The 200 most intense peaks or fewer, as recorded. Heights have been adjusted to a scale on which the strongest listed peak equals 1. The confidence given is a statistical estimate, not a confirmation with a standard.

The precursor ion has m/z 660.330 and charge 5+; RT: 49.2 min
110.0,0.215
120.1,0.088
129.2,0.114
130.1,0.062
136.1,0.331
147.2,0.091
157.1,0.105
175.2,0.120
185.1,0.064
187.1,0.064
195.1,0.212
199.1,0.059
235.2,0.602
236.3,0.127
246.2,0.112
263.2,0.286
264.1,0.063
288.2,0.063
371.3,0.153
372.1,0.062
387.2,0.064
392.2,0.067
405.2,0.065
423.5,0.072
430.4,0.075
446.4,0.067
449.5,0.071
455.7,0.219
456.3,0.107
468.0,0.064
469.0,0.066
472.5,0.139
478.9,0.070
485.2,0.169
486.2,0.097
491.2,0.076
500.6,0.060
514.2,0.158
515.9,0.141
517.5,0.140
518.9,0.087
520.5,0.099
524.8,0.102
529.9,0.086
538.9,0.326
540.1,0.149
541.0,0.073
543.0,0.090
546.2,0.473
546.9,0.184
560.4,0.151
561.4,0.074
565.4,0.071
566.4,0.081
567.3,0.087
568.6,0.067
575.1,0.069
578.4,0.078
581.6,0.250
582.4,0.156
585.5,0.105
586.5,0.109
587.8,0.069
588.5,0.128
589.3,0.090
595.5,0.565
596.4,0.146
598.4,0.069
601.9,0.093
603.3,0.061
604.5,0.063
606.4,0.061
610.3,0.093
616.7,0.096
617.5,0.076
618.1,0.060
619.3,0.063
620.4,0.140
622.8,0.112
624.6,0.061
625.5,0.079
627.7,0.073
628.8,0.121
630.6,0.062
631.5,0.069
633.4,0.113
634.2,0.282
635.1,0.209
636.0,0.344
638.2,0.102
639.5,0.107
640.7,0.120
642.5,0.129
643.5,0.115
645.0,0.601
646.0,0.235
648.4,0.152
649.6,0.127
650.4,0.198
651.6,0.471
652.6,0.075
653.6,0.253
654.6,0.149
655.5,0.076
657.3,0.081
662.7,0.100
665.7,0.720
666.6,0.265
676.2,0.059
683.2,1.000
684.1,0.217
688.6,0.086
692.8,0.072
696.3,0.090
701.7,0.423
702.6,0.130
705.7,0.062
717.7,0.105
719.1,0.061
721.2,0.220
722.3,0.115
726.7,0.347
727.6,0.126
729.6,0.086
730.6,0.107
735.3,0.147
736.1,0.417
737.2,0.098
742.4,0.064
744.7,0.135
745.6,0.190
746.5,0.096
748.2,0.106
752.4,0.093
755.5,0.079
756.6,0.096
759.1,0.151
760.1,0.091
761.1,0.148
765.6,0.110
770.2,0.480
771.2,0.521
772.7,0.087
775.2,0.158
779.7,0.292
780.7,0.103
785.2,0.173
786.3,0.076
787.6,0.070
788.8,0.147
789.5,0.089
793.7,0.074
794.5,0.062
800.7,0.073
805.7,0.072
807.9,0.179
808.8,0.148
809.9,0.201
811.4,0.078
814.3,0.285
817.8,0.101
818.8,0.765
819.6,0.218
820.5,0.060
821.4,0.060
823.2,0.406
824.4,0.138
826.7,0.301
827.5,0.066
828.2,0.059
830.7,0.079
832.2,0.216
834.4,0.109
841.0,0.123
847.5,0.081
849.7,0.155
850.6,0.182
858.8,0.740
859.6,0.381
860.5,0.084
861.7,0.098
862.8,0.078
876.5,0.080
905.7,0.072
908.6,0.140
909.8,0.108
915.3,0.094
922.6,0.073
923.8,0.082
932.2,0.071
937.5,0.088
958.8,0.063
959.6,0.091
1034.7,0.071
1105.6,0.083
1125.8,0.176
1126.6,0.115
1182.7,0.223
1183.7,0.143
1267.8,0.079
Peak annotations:
mz,ion
110.0,imm. H
136.1,imm. Y
147.2,y1
246.2,y2
538.9,b9++
546.2,y14+++
560.4,b4
561.4,b4 isotope
595.5,b10++
645.0,b11++
657.3,b5
701.7,b12++
726.7,y12++
770.2,y13++
818.8,y14++
1267.8,y10
Proposed sequence: EC[+57.0215]NRPQGPHLVLSSSPSSPPHYELRPEVK (confidence 90%)
Modified residues: carbamidomethylation on C2
Theoretical neutral mass: 3296.6360 Da
Bonds covered: 12 of 28
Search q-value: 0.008
Source protein: CHCH domain-containing protein (TGME49_285510, S8F8M0)
Location: 83-111
Taxon: Toxoplasma gondii
Neutral mass: 3296.614 Da
Residues the ladder does not order: E1-R4, Q6-H9, S18-P19, P20-E27

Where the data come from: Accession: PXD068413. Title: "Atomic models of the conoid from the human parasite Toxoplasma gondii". The origin of the sample is Toxoplasma gondii. Enzymatic digestion was performed using trypsin. Measurements were performed with Orbitrap Eclipse as the instrument. Fragment m/z values are accurate only to about 0.5.